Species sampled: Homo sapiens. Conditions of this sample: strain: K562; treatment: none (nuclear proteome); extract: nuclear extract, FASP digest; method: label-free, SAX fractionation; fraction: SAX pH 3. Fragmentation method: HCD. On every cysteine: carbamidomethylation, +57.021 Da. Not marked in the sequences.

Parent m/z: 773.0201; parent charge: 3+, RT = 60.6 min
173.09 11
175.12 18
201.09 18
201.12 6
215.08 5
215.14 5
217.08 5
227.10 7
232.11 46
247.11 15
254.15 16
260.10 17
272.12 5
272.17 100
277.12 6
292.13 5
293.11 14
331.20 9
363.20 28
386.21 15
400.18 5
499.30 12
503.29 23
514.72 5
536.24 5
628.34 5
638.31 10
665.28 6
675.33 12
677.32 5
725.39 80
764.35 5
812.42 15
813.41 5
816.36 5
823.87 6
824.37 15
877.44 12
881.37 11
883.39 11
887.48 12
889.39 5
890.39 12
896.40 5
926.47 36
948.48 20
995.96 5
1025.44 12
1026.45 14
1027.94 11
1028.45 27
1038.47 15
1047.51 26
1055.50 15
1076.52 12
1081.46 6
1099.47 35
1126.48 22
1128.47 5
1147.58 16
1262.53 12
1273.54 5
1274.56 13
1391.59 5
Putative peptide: TDPAHTEEFAYENSPELNPR - 0.99
Modified residues: none
Molecular formula: C100H145N27O37
Theoretical neutral mass: 2316.0295 Da
Error: +3.9 ppm
Intensity explained: 51%
Cleavages seen: 13 of 19
Protein match: Complex I intermediate-associated protein 30, mitochondrial (NDUFAF1, Q9Y375)
Location: 305-324
Protein's organism: Homo sapiens
Observed mass: 2316.038 Da
What each peak is:
272.17,y2+
725.39,y6+
926.47,y8+
1099.47,b10+
363.20,y6++
1028.45,b9+
175.12,y1+
1055.50,y9+
386.21,y3+
812.42,y7+
1038.47,y9-NH3+
293.11,int(YE)
499.30,y4+
1262.53,b11+
881.37,b8+
227.10,int(PE)
1081.46,b10-H2O+
277.12,int(EF)
665.28,int(PAHTEE)
628.34,y5+
1391.59,b12+
514.72,b9++
889.39,y15-H2O++
217.08,b2+